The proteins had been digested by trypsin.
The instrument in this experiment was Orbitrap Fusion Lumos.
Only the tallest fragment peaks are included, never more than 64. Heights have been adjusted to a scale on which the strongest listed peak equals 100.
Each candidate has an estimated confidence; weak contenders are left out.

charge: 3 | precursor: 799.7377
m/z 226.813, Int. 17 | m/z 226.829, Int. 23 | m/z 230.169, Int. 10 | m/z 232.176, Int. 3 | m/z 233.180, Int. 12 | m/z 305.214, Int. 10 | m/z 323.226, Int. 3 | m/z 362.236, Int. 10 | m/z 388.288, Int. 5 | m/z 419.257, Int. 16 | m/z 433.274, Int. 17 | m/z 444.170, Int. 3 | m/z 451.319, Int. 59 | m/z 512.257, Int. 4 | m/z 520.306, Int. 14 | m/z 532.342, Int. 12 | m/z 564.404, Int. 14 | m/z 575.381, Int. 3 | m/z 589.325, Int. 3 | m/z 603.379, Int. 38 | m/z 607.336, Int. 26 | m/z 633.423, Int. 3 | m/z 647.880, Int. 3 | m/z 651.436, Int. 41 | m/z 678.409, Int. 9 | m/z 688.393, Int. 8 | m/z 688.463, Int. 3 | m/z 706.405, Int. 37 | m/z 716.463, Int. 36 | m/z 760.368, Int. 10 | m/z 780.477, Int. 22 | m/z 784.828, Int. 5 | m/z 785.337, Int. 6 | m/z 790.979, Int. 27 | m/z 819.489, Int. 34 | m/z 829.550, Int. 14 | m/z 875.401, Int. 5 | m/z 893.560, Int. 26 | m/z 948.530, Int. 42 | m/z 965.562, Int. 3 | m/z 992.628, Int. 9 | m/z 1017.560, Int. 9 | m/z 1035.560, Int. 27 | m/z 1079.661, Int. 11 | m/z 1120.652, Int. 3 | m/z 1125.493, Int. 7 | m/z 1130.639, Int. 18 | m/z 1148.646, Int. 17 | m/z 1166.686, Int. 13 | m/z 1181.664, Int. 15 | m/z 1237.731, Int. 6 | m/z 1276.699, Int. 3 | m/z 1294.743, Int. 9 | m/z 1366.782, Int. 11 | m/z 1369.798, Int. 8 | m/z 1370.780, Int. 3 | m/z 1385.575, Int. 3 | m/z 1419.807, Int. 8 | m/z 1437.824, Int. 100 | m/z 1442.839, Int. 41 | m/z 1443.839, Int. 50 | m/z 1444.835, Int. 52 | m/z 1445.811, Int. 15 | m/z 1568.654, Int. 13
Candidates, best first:
* [TMTpro]-NLALLPSGSDSYDTFHRAE, probability 90%
Mods: a TMTpro tag on the N-terminus
Chemical formula: C99[13C]7H162N26[15N]2O35
Precursor mass error: -0.8 ppm
Intensity explained: 17%
Backbone bonds with an ion: 9 of 18
From protein: Small ribosomal subunit protein bS18 (rpsR, Q6MPB8)
Position in protein: 62-80
Stretches of unproven order: P6-D10, S11-Y12, T14-F15, H16-E19
Fragment matches: intact tag at 305.21, b1 at 419.26, y4 at 512.26, b2 at 532.34, a3 at 575.38, b3 at 603.38, a4 at 688.46, b4 at 716.46, y6 at 760.37, y14²⁺ at 784.83, y14²⁺ 13C at 785.34, b5 at 829.55, y7 at 875.40, y9 at 1125.49, y14 at 1568.65